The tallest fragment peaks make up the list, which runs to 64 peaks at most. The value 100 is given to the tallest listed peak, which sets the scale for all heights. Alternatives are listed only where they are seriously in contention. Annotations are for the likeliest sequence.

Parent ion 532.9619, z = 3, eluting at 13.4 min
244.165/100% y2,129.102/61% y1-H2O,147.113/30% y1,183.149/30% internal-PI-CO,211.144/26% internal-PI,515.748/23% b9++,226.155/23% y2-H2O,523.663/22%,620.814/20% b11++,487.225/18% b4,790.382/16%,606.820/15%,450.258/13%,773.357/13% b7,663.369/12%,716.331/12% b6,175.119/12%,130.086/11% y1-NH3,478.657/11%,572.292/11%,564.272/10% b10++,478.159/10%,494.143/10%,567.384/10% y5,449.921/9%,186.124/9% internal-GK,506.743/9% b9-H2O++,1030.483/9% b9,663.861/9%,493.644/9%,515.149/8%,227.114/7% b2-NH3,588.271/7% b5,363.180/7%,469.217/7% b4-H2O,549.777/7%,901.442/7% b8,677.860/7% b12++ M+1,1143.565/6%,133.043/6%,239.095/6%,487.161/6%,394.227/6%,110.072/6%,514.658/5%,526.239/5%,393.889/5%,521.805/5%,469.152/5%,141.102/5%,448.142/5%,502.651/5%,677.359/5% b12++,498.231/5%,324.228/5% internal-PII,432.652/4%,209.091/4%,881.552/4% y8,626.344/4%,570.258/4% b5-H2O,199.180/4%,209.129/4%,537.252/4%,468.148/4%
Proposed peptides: {"SRQDTQGKEPIIPK": "99%"}
Formula: C68H117N21O23
Monoisotopic mass: 1595.8631 Da
Matched intensity: 62%
Protein: Haptoglobin-like (LOC106598822, A0A1S3R0A6)
Location: 95-108

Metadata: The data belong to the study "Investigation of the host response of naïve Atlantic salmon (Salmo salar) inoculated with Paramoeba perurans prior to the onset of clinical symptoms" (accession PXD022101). Sample organism: Salmo salar. Experimental condition: material: blood serum. Cleavage enzyme: trypsin. Acquisition details: instrument Q Exactive, fragmentation HCD.